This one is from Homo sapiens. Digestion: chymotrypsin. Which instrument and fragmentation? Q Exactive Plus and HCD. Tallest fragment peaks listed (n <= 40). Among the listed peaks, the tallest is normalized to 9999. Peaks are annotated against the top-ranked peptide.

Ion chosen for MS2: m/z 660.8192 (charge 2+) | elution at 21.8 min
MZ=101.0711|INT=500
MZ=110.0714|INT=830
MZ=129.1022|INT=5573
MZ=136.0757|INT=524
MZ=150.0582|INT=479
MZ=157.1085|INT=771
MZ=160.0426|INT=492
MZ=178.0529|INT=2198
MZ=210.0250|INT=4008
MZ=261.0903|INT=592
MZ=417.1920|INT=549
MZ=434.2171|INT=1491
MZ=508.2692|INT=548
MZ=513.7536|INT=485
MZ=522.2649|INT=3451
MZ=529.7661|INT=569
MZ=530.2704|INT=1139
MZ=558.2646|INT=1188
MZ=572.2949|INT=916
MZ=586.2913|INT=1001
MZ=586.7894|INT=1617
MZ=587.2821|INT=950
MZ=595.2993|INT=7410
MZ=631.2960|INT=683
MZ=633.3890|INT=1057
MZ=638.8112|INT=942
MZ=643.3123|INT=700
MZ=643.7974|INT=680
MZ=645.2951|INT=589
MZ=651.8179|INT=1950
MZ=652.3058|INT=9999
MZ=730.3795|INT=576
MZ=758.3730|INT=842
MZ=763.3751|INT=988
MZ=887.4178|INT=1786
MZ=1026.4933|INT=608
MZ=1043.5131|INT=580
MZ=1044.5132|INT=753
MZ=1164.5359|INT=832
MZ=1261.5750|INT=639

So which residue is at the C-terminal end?
M, methionine.

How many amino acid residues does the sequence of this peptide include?
Its length is 11 residues.

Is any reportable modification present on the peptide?
No, none.

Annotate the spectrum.
y1 150.0582 | y3 434.2171 | y6 763.3751 | y10 1164.5359 | b5 558.2646 | b6 645.2951 | b7 758.3730 | b8 887.4178 | b9 1043.5131 | b9(2+) 522.2649 | b10(2+) 586.2913 | y2-NH3 261.0903 | y3-NH3 417.1920 | b9-NH3 1026.4933 | b9-NH3(2+) 513.7536 | a5 530.2704 | a7 730.3795 | precursor-H2O(2+) 651.8179 | precursor-NH3(2+) 652.3058 | imm(Q) 101.0711 | b9 13C 1044.5132

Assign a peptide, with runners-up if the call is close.
RGTNESLERQM
P(correct): 0.99
Not ruled out: none in contention

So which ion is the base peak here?
That's precursor-NH3(2+) at m/z 652.3058, in other words the whole peptide after loss of ammonia.